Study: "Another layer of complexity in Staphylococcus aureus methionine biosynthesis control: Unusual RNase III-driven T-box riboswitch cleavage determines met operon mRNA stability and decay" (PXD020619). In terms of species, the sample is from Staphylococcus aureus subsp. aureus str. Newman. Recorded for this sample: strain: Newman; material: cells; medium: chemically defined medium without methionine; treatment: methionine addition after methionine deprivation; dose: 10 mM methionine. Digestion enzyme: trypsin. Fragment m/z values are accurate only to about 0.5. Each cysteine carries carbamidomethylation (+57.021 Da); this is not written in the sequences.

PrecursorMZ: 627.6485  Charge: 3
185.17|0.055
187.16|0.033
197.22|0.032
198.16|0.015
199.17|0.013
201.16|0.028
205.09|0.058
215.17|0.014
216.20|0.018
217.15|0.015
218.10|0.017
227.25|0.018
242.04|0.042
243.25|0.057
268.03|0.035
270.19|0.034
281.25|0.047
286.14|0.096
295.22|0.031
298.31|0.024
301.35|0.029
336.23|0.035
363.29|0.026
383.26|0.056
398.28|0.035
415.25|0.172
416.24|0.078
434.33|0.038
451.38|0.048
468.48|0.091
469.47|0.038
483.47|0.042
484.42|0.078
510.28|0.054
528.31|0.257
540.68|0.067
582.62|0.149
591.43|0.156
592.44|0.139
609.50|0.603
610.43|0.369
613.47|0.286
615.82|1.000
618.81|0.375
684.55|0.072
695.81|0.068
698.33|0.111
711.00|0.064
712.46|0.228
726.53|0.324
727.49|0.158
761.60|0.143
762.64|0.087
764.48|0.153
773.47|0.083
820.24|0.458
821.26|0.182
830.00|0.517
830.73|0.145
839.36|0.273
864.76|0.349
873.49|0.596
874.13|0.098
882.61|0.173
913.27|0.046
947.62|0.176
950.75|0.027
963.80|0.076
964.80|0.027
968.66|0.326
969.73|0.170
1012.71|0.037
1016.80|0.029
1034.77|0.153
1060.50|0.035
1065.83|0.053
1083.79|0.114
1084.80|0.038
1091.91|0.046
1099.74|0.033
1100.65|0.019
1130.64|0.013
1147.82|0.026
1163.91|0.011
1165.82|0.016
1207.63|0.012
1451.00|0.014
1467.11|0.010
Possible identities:
1) EIDQMIADK(+8)EK(+8)DIMSV, 99%
Modified residues: a heavy SILAC label on K9 and a heavy SILAC label on K11 | Formula: C66[13C]12H133N15[15N]4O29S2 | Theoretical neutral mass: 1879.9242 Da | Precursor mass error: -0.3 ppm | Bond coverage: 8 of 15 | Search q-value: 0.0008 | From protein: Ribosome-recycling factor (frr, A6QGF9) | Species: Staphylococcus aureus | Neutral mass: 1879.924 Da | Residues whose order the peaks leave open: E1-I2, D3-Q4, M5-D8, K11-I13
Explained peaks: y2 at 205.09, y3 at 336.23, y7 2+ at 415.25, y8 2+ at 483.47, y12 2+ at 698.33, y14 2+ at 820.24, b2 at 243.25, b10 2+ at 591.43, b14 2+ at 839.36, b15 2+ at 882.61, y2-H2O at 187.16, y8-H2O at 947.62, b6-H2O at 712.46, b13-H2O 2+ at 764.48, b14-H2O 2+ at 830.00, b15-H2O 2+ at 873.49, b13 2+ or a7 at 773.47